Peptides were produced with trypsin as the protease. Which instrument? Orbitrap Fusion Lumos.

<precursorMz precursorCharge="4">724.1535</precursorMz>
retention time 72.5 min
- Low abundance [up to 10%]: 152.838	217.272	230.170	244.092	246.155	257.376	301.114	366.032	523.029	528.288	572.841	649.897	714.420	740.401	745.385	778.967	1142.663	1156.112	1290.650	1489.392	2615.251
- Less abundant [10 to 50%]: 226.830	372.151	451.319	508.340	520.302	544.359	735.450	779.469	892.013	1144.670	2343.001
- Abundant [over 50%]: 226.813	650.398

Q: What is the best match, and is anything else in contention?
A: NEGAVGVIVTNGPESGLPDK(+304.21)FGK(+304.21)
Match probability: 0.99

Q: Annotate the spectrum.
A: 244.092: b2+; 301.114: b3+; 372.151: b4+; 451.319: y1+; 508.340: y2+; 544.359: y4++; 650.398: y6++; 735.450: y8++; 778.967: y9++; 779.469: y9++ M+1; 892.013: y11++